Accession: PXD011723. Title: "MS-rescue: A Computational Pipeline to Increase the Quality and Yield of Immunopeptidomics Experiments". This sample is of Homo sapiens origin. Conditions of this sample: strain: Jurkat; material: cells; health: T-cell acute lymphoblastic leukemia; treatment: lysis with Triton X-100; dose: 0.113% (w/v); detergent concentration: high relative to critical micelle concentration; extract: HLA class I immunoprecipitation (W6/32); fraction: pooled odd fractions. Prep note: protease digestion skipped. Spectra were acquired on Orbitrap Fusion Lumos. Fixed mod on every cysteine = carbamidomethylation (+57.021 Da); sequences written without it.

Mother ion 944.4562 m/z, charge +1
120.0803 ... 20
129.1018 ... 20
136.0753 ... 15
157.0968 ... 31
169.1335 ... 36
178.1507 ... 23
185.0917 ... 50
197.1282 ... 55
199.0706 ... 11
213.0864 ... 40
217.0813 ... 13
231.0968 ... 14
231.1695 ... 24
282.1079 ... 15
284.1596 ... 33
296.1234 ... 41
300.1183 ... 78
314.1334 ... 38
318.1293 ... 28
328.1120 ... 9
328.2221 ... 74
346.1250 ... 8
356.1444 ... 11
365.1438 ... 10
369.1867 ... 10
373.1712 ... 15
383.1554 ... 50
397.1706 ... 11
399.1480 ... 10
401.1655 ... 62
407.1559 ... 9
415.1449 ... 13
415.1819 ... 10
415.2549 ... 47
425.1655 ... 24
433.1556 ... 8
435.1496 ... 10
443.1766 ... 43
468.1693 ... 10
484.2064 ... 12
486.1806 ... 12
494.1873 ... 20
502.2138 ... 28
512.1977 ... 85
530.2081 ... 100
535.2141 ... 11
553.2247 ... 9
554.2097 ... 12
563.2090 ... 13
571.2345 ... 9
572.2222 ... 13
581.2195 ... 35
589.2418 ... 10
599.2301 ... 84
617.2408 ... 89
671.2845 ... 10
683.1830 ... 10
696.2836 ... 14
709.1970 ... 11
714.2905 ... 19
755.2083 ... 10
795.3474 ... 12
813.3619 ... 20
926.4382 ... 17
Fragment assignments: {"157.10": "a2", "169.13": "internal-PV-CO", "185.09": "b2", "197.13": "internal-PV", "199.07": "internal-DT-H2O", "213.09": "internal-PD", "217.08": "internal-DT", "231.10": "internal-TE", "231.17": "y2", "284.16": "internal-SPV", "296.12": "internal-PDT-H2O", "300.12": "b3", "314.13": "internal-PDT", "318.13": "internal-TES", "328.11": "internal-DTE-H2O", "328.22": "y3", "346.13": "internal-DTE", "373.17": "a4", "383.16": "b4-H2O", "401.17": "b4", "415.18": "internal-TESP", "415.25": "y4", "433.16": "internal-DTES", "443.18": "internal-PDTE", "502.21": "a5", "512.20": "b5-H2O", "530.21": "b5", "589.24": "a6", "599.23": "b6-H2O", "617.24": "b6", "696.28": "b7-H2O", "714.29": "b7", "795.35": "b8-H2O", "813.36": "b8", "926.44": "parent-H2O"}
Peptide call: SPDTESPVL
Match probability: 99%
Modifications: none
Formula: C40H65N9O17
Precursor error: -1.0 ppm
Matched intensity: 77%
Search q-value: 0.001
Protein's organism: Homo sapiens